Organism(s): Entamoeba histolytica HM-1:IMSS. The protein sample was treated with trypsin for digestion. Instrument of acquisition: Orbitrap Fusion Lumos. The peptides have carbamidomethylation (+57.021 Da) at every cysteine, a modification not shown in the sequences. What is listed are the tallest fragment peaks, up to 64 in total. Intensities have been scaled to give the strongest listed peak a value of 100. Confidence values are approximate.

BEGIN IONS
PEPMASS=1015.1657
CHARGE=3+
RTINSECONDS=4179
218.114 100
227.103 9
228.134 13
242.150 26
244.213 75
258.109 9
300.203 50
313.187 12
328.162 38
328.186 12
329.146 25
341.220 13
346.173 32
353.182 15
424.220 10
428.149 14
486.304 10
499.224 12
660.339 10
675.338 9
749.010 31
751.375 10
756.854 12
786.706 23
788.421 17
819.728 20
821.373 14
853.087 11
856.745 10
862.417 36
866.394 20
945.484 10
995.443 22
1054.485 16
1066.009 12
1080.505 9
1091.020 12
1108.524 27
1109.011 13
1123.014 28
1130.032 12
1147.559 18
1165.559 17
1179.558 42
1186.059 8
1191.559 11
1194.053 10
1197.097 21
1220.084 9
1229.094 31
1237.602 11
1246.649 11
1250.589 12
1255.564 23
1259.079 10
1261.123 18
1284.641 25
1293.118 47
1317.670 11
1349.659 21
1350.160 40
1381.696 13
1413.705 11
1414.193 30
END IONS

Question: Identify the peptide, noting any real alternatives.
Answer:
* VVEQGTHDELM[Oxidation]KEEGVYFHLVQIQAQ, 0.99

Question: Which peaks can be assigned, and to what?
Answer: 218.114 (y2), 228.134 (internal-VQ), 242.150 (internal-QI), 258.109 (internal-EQ), 313.187 (internal-IQA), 328.162 (y3-H2O), 328.186 (b3), 329.146 (y3-NH3), 341.220 (internal-LVQ), 346.173 (y3), 751.375 (b7), 756.854 (b13²⁺), 821.373 (b14²⁺), 866.394 (b8), 995.443 (b9), 1054.485 (b18²⁺), 1108.524 (b10), 1123.014 (b19²⁺), 1179.558 (b20²⁺), 1191.559 (b11-CH4SO), 1220.084 (b21-H2O²⁺), 1229.094 (b21²⁺), 1246.649 (y10), 1255.564 (b11), 1293.118 (b22²⁺), 1349.659 (b23²⁺), 1350.160 (b23²⁺ isotope), 1413.705 (b24²⁺)

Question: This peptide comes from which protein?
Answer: p-glycoprotein 6, putative (EHI_081130, B1N3U1), residues 499 to 524 (not unique: other genes encoding it, 1).

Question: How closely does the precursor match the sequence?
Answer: The calculated m/z equals 1015.1658; accordingly, the error equals -0.1 ppm.

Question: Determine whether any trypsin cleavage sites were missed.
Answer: 1: after K12.